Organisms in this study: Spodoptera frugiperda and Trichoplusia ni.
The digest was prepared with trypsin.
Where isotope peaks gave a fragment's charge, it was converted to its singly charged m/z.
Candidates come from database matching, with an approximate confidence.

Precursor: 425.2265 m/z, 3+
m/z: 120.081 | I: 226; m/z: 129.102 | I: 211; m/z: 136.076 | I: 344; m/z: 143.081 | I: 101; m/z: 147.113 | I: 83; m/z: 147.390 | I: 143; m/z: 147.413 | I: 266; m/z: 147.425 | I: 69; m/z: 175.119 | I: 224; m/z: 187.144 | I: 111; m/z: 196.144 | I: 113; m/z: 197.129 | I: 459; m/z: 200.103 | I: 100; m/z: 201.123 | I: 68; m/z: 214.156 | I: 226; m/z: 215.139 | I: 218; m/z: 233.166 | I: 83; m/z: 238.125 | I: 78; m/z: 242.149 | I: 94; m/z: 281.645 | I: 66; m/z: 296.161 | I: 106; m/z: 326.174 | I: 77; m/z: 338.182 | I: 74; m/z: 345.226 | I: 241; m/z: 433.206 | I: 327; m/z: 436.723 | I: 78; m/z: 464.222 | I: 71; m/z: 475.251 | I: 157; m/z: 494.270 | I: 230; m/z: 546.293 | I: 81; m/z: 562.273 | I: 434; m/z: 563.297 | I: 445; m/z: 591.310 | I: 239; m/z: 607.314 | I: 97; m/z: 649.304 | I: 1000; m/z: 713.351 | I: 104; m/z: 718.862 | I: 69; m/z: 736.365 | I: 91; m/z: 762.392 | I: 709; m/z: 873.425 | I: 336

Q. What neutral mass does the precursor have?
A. It comes to 1272.658 Da, via (m/z − 1.00728) × 3.

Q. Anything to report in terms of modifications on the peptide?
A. No, none to report.

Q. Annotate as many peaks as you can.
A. 175.119 y1 +R; 338.182 y2 +Y; 475.251 y3 +H; 238.125 y3²⁺; 562.273 y4 +S; 281.645 y4²⁺; 649.304 y5 +S; 762.392 y6 +L; 242.149 b2 +QL; 873.425 y7-NH3; 436.723 y7-H2O²⁺; 296.161 b3-NH3; 494.270 b5-H2O; 214.156 a2; 143.081 AA internal; 200.103 AQ internal; 201.123 LS internal; 136.076 imm Y

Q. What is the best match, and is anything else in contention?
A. QLAAQLSSHYR (0.99)

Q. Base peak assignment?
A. The peak at m/z 649.304 belongs to y5, i.e. the last 5 residues (SSHYR), charge 1+.

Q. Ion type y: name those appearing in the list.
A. y1, y2, y3, y4, y5 and y6.

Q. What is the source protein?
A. Active breakpoint cluster region-related protein (LOC113499010, A0A7E5W3B9, Trichoplusia ni), residues 1243 to 1253.